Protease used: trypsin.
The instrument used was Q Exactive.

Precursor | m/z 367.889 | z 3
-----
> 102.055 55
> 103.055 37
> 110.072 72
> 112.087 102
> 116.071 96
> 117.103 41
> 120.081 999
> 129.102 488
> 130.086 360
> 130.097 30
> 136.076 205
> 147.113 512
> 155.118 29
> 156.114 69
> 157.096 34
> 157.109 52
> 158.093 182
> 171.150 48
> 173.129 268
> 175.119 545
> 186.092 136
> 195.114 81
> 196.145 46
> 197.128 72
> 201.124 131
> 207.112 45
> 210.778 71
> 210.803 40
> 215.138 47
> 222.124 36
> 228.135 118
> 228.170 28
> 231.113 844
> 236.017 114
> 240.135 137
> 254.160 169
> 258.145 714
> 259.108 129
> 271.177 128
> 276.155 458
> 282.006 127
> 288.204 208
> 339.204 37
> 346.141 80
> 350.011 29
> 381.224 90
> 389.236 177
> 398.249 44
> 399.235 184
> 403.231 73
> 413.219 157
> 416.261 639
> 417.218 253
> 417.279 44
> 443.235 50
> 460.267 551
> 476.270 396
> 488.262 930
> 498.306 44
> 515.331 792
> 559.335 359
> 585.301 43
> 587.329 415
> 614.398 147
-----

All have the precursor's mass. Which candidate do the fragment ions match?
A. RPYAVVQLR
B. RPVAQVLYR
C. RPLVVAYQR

Answer: A

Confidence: confident
Annotated peaks: y(1) (175.119); y(2) (288.204); y(3) (416.261); y(4) (515.331); y(5) (614.398); b(2) (254.160); b(4) (488.262); b(5) (587.329); y(1)-H2O (157.109); y(1)-NH3 (158.093); y(2)-NH3 (271.177); y(3)-H2O (398.249); y(3)-NH3 (399.235); y(4)-NH3 (498.306); a(4) (460.267); a(5) (559.335); R-NH3 immonium (112.087); Y immonium (136.076)